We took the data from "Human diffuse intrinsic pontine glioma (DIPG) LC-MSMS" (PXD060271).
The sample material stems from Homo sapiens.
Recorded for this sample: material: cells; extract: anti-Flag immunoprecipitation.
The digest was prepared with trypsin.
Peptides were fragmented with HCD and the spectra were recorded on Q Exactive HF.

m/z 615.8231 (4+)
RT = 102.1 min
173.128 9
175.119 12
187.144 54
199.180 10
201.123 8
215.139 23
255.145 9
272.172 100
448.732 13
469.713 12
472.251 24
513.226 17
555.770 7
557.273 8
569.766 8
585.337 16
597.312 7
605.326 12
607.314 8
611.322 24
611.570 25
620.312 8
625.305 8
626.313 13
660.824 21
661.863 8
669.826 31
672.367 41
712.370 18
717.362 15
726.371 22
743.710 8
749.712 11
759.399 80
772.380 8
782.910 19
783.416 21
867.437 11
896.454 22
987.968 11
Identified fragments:
mz,ion
175.12,y1
272.17,y2
472.25,y4
585.34,y5
672.37,y6
759.40,y7
896.45,y8
448.73,y8^2
215.14,b2
255.15,y2-17
187.14,a2
611.32,prec-18^4
611.57,prec-17^4
173.13,internal-SI-28
201.12,internal-SI
Top candidate: TLLEGSGLESIISIIHSSLAEPR + a calcium ion in place of two protons (+37.947 Da) (site open) 0.40